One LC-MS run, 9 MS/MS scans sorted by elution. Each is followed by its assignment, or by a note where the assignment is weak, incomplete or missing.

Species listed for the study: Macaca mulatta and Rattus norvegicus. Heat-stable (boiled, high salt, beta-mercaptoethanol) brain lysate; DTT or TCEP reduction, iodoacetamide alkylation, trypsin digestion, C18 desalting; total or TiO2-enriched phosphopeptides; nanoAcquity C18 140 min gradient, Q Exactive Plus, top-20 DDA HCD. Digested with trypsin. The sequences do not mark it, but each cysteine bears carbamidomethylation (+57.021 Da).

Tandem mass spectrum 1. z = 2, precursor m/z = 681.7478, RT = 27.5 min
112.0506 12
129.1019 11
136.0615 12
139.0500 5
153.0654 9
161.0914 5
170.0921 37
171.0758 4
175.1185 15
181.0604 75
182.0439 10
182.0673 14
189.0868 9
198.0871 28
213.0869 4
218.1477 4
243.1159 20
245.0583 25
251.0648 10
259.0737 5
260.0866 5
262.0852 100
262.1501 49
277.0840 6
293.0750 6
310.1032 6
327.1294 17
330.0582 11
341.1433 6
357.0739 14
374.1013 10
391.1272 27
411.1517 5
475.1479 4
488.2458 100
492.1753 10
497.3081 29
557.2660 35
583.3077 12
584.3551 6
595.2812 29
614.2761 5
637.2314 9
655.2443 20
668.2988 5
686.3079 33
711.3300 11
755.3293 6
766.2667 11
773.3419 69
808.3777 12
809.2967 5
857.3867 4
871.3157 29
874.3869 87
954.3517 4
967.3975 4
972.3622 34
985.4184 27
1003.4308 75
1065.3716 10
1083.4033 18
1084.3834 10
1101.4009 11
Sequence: NM(ox)ETSES(ph)PESR, very high, 99%
Mods: oxidation on M2 and phosphorylation on S7; Monoisotopic mass: 1361.4806 Da; Precursor mass error: +0.3 ppm; Neutral mass: 1361.481 Da; Stretches of unproven order: N1-M2, S5-E6, P8-E9
Peak annotations:
- TS-CO internal, 161.0914
- TS-H2O internal, 171.0758
- y1, 175.1185
- TS internal, 189.0868
- b2-CH4SO, 198.0871
- b2-NH3, 245.0583
- M(ox)E-H2O internal, 259.0737
- b2, 262.0852
- y2, 262.1501
- M(ox)E internal, 277.0840
- b3-CH4SO, 327.1294
- b3-NH3, 374.1013
- b3, 391.1272
- b4-NH3, 475.1479
- y4, 488.2458
- b4, 492.1753
- y5-H3PO4, 557.2660
- y5-H2O, 637.2314
- y5, 655.2443
- y6-H3PO4, 686.3079
- y6-H2O, 766.2667
- y7-H3PO4, 773.3419
- y7, 871.3157
- y8-H3PO4, 874.3869
- y8-H2O, 954.3517
- y8, 972.3622
- y9-H3PO4, 1003.4308
- y9-H2O, 1083.4033
- y9-NH3, 1084.3834
- y9, 1101.4009

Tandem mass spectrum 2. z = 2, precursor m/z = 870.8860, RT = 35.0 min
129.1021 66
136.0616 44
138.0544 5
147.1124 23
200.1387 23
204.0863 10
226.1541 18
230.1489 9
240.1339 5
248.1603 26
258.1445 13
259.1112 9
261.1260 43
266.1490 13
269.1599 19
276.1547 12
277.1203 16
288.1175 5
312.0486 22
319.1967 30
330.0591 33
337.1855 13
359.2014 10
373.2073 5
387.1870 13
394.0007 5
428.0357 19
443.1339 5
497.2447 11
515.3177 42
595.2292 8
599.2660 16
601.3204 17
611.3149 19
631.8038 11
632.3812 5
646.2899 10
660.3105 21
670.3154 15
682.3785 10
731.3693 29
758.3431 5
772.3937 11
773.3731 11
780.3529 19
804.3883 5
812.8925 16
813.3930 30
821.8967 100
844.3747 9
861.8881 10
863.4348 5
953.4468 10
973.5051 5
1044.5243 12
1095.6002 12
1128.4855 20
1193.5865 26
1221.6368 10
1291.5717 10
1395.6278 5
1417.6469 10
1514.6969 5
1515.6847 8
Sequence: KPEEDASSSQS(ph)PVATK, moderate, 70%; or KPEEDASSS(ph)QSPVATK, very low, 20%
Positional isomers that this scan does not fully resolve.
Neutral mass: 1739.757 Da
Peak annotations, taking the likeliest candidate:
- y1-H2O, 129.1021
- y1, 147.1124
- b2, 226.1541
- y2-H2O, 230.1489
- y2, 248.1603
- y3, 319.1967
- b3-H2O, 337.1855
- y5, 515.3177
- b5, 599.2660
- parent-H3PO4^2, 821.8967
- b8, 844.3747
- parent-H2O^2, 861.8881
- y11-H3PO4, 1044.5243
- b11-H3PO4, 1128.4855
- b14-H3PO4, 1395.6278
- y14-H3PO4, 1417.6469
- y15-H3PO4, 1514.6969

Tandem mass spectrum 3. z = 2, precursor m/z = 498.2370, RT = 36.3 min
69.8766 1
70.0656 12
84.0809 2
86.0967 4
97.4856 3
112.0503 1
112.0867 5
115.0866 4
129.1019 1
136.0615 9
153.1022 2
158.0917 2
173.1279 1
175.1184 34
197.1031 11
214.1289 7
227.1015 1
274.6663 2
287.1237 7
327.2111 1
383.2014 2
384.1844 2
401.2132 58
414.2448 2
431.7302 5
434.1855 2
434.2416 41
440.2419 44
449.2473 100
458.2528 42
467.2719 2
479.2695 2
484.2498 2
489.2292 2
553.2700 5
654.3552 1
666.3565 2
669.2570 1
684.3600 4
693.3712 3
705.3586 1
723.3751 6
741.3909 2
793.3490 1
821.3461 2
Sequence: GRIST(ph)PER, very high, 99%
Mods: phosphorylation on T5; Monoisotopic mass: 994.4597 Da; Precursor mass error: -0.3 ppm; Neutral mass: 994.459 Da; Stretches of unproven order: G1-R2, P6-E7
Peak annotations:
- Imm-P, 70.0656
- Imm-L/I, 86.0967
- Imm-R-NH3, 112.0867
- y1-NH3, 158.0917
- y1, 175.1184
- b2-NH3, 197.1031
- b2, 214.1289
- PE internal, 227.1015
- b3, 327.2111
- y3-H2O, 383.2014
- y3-NH3, 384.1844
- y3, 401.2132
- b4, 414.2448
- parent-H3PO4^2, 449.2473
- y4-H3PO4, 484.2498
- parent-H2O^2, 489.2292
- y5, 669.2570
- y6-H3PO4, 684.3600
- b7-H3PO4, 723.3751
- b7, 821.3461

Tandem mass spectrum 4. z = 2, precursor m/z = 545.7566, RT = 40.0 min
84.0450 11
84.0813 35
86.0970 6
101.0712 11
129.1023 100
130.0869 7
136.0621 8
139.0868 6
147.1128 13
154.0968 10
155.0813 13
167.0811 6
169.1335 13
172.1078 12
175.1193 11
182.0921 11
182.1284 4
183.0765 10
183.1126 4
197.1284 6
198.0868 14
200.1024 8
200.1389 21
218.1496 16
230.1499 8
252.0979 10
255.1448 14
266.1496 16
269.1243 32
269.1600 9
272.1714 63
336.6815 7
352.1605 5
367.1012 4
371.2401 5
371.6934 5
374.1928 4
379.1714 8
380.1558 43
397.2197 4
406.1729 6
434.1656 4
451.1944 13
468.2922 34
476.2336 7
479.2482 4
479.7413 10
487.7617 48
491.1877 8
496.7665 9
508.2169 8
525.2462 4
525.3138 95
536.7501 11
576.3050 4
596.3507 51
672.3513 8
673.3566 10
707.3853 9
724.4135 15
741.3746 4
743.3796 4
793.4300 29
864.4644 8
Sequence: QAS(ph)QAGPVPR, very high, 99%
Mods: phosphorylation on S3; Monoisotopic mass: 1089.4968 Da; Precursor mass error: +1.7 ppm; Neutral mass: 1089.499 Da; Stretches of unproven order: Q1-A2
Peak annotations:
- Imm-Q-NH3, 84.0450
- a1, 101.0712
- GP internal, 155.0813
- PV-CO internal, 169.1335
- a2, 172.1078
- y1, 175.1193
- b2-H2O, 182.0921
- b2-NH3, 183.0765
- PV internal, 197.1284
- b2, 200.1024
- y2-NH3, 255.1448
- b3-H3PO4, 269.1243
- y2, 272.1714
- b3, 367.1012
- y3, 371.2401
- y8-H3PO4^2, 397.2197
- y4, 468.2922
- parent-H3PO4^2, 496.7665
- b6-H3PO4, 525.2462
- y5, 525.3138
- parent-H2O^2, 536.7501
- y6, 596.3507
- y7-NH3, 707.3853
- y7, 724.4135
- y8-H3PO4, 793.4300
- y9-H3PO4, 864.4644

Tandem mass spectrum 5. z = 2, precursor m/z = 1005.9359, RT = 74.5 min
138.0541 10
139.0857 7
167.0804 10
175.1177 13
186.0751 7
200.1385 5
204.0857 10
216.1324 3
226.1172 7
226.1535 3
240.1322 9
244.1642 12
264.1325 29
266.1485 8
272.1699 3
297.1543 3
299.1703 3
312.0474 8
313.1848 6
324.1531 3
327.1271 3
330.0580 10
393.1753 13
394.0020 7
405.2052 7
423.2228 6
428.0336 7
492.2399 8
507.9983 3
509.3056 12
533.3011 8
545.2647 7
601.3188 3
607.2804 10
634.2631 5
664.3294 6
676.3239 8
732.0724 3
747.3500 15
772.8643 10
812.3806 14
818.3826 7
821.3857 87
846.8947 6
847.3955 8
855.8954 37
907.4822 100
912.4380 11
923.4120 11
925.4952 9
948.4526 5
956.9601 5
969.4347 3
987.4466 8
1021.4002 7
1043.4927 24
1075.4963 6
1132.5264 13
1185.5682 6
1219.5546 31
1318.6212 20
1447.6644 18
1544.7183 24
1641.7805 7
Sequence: TTS(ph)PPEVSGYSYEKTER, high, 90%; or T(ph)TSPPEVSGYSYEKTER, very low, 5%
Positional isomers that this scan does not fully resolve.
Mods: phosphorylation on S3; Monoisotopic mass: 2009.8619 Da; Precursor mass error: -2.3 ppm; Neutral mass: 2009.857 Da; Stretches of unproven order: T1-S3, S11-E13, T15-E16
Peak annotations, taking the likeliest candidate:
- y1, 175.1177
- PPE internal, 324.1531
- y3, 405.2052
- PPEV internal, 423.2228
- y4, 533.3011
- y13^2, 772.8643
- y14-H2O^2, 812.3806
- y14^2, 821.3857
- y15-H3PO4^2, 855.8954
- y7, 912.4380
- parent-H3PO4^2, 956.9601
- y8, 1075.4963
- y9, 1132.5264
- y10, 1219.5546
- y11, 1318.6212
- y12, 1447.6644
- y13, 1544.7183
- y14, 1641.7805

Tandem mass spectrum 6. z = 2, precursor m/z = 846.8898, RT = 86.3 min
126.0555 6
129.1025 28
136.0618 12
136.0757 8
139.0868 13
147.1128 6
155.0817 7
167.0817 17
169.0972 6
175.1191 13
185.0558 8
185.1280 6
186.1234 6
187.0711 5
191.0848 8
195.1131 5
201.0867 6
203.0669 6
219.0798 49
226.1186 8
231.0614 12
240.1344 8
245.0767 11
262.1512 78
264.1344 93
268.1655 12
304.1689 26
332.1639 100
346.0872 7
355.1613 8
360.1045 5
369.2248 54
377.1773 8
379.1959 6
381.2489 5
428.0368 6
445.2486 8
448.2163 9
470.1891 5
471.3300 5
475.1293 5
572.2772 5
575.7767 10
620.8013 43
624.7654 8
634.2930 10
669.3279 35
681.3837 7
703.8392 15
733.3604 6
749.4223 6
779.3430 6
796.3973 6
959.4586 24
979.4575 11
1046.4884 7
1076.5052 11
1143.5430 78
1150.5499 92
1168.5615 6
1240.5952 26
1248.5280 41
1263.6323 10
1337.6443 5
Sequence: M(ox)ALLPQEDATAS(ph)PPR, high, 85%; or M(ox)ALLPQEDAT(ph)ASPPR, very low, 10%
Positional isomers that this scan does not fully resolve.
Mods: oxidation on M1 and phosphorylation on S12; Monoisotopic mass: 1691.7590 Da; Precursor mass error: +3.6 ppm; Neutral mass: 1691.765 Da; Stretches of unproven order: M1-A2, P5-D8, A9-S12
Peak annotations, taking the likeliest candidate:
- b2-CH4SO, 155.0817
- y1, 175.1191
- a2, 191.0848
- b2, 219.0798
- b3-CH4SO, 268.1655
- a3, 304.1689
- b3, 332.1639
- PQE internal, 355.1613
- y3, 369.2248
- b4-CH4SO, 381.2489
- b4, 445.2486
- PQED internal, 470.1891
- y11-H3PO4^2, 575.7767
- y11^2, 624.7654
- y7, 779.3430
- y8-H3PO4, 796.3973
- y11-H3PO4, 1150.5499
- y11, 1248.5280
- y12-H3PO4, 1263.6323

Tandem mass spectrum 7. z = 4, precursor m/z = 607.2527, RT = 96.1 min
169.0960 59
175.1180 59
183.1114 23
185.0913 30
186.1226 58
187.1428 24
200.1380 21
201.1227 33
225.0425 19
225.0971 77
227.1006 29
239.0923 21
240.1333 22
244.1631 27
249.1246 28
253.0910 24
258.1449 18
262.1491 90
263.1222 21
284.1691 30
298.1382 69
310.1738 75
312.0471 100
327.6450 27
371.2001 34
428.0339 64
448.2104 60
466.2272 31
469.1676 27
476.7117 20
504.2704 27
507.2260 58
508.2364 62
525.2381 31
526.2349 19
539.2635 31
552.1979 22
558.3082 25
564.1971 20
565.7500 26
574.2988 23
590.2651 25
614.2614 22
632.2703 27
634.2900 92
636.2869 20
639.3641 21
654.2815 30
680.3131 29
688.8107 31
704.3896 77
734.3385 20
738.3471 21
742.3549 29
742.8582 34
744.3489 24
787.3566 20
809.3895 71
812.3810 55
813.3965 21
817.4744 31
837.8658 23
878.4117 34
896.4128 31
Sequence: GKDSHETS(ph)QLDDHSAETHSHK, low, 50%; or GKDSHET(ph)SQLDDHSAETHSHK, very low, 35%
Positional isomers that this scan does not fully resolve.
Neutral mass: 2424.982 Da
Peak annotations, taking the likeliest candidate:
- b2-NH3, 169.0960
- b2, 186.1226
- b5^2, 263.1222
- y2, 284.1691
- b6^2, 327.6450
- y3, 371.2001
- DSHE internal, 469.1676
- b9-H3PO4^2, 476.7117
- b5-H2O, 507.2260
- y9-H2O^2, 508.2364
- b5, 525.2381
- y10-H2O^2, 565.7500
- y11^2, 632.2703
- b6, 654.2815
- y12^2, 688.8107
- y6, 738.3471
- y14-H3PO4^2, 787.3566
- y7, 809.3895
- y15-H3PO4^2, 837.8658
- y8-H2O, 878.4117
- y8, 896.4128

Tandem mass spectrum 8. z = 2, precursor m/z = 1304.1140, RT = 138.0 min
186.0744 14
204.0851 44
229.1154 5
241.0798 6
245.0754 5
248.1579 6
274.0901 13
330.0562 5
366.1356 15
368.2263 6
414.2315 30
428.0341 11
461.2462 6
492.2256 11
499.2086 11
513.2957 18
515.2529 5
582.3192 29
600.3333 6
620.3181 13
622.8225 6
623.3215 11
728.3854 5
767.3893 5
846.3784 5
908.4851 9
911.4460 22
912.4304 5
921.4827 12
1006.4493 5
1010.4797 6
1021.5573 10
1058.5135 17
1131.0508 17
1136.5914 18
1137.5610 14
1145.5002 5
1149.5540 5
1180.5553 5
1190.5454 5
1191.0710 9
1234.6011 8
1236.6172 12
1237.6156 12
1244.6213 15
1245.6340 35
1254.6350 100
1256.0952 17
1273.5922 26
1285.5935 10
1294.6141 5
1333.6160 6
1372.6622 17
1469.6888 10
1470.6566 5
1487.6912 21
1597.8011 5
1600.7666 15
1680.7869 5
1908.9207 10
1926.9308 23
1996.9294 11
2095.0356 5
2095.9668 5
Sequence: KLGDVS(ph)PTQIDVSQFGSFKEDTK as its M+1 isotope, high, 90%
Mods: phosphorylation on S6; Monoisotopic mass: 2605.2313 Da; Neutral mass: 2606.213 Da (M+1 peak); Stretches of unproven order: K1-D4, P7-Q9, S13-Q14, G16-S17, E20-D21, T22-K23
Peak annotations:
- ID internal, 229.1154
- ED internal, 245.0754
- y2, 248.1579
- b4, 414.2315
- y4, 492.2256
- b5, 513.2957
- b6-H3PO4, 582.3192
- y5, 620.3181
- y6, 767.3893
- b9-H3PO4, 908.4851
- y8, 911.4460
- b9, 1006.4493
- b10-H3PO4, 1021.5573
- y9, 1058.5135
- b21-H3PO4^2, 1131.0508
- b11-H3PO4, 1136.5914
- y20-H2O^2, 1145.5002
- parent-H3PO4^2, 1254.6350
- y11, 1273.5922
- parent-H2O^2, 1294.6141
- b12, 1333.6160
- y12, 1372.6622
- y13-H2O, 1469.6888
- y13-NH3, 1470.6566
- y13, 1487.6912
- b15-H3PO4, 1597.8011
- y14, 1600.7666
- y17-H2O, 1908.9207
- y17, 1926.9308
- y19-H3PO4, 2095.0356

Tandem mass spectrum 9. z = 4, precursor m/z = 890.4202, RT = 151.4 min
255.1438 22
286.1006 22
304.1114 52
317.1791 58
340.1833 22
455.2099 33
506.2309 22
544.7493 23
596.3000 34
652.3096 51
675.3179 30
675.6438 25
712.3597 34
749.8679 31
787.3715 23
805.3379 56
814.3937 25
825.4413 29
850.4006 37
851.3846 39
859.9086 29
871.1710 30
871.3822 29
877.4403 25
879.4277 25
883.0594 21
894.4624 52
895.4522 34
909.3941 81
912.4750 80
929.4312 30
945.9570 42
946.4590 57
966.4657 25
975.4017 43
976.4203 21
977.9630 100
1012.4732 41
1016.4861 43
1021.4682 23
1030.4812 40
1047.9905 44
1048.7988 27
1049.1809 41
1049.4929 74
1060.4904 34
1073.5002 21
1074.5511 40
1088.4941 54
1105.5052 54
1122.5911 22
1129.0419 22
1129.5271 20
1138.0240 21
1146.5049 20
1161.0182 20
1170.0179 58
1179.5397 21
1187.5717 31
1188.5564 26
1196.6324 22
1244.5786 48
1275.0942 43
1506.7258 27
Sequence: SKTPPSNLSPIEDAS(ph)PTEELRQAAEM(ox)EELHR, high, 90%
Mods: phosphorylation on S15 and oxidation on M26; Monoisotopic mass: 3557.6345 Da; Precursor mass error: +4.8 ppm; Neutral mass: 3557.652 Da; Stretches of unproven order: S1-T3, P4-N7, P10-S15, T17-E18, L20-R31
Peak annotations:
- b3, 317.1791
- PIE internal, 340.1833
- PIED internal, 455.2099
- PPSNLS internal, 596.3000
- y16^3, 652.3096
- b7, 712.3597
- y12^2, 749.8679
- y13^2, 814.3937
- b8, 825.4413
- b16^2, 851.3846
- y22^3, 883.0594
- b9-H2O, 894.4624
- b9-NH3, 895.4522
- b9, 912.4750
- y15^2, 929.4312
- y16-CH4SO^2, 945.9570
- y16-CH4SO^2 13C, 946.4590
- y16^2, 977.9630
- y17-H3PO4^2, 1012.4732
- y18-H3PO4^2, 1047.9905
- y19-H3PO4^2, 1105.5052
- y20-H3PO4^2, 1170.0179
- y22-H3PO4^2, 1275.0942
- b15-H3PO4, 1506.7258